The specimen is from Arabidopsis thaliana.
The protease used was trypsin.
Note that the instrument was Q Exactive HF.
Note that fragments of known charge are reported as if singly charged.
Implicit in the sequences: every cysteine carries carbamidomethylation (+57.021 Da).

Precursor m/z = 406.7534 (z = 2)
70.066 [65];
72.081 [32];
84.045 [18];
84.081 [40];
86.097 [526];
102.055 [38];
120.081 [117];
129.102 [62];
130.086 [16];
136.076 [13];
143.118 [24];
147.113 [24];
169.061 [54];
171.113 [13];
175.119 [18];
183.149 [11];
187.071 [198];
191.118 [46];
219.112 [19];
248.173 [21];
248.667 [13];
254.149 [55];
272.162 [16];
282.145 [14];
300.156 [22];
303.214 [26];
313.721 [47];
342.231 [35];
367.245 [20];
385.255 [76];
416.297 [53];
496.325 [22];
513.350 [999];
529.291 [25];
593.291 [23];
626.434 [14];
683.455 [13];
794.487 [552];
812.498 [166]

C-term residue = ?
Residue: lysine (K).

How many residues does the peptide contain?
7 residues in total.

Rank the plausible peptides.
EGLPLRK
Estimated probability: 0.99

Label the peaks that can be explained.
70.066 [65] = P immonium;
72.081 [32] = unassigned;
84.045 [18] = E-18 immonium;
84.081 [40] = K-17 immonium;
86.097 [526] = L/I immonium;
102.055 [38] = a_1;
120.081 [117] = unassigned;
129.102 [62] = y_1-18;
130.086 [16] = y_1-17;
136.076 [13] = unassigned;
143.118 [24] = internal GL-28;
147.113 [24] = y_1;
169.061 [54] = b_2-18;
171.113 [13] = internal GL;
175.119 [18] = unassigned;
183.149 [11] = unassigned;
187.071 [198] = b_2;
191.118 [46] = unassigned;
219.112 [19] = unassigned;
248.173 [21] = unassigned;
248.667 [13] = y_4-17^2;
254.149 [55] = unassigned;
272.162 [16] = a_3;
282.145 [14] = b_3-18;
300.156 [22] = b_3;
303.214 [26] = y_2;
313.721 [47] = y_5^2;
342.231 [35] = y_6^2;
367.245 [20] = internal PLR;
385.255 [76] = unassigned;
416.297 [53] = y_3;
496.325 [22] = y_4-17;
513.350 [999] = y_4;
529.291 [25] = unassigned;
593.291 [23] = unassigned;
626.434 [14] = y_5;
683.455 [13] = y_6;
794.487 [552] = unassigned;
812.498 [166] = precursor

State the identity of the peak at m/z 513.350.
At m/z 513.350 the ion is y_4, which denotes the last 4 residues (PLRK), charge 1+.

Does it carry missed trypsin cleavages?
The number of missed sites is 1: after R6.

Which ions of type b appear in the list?
b2 and b3.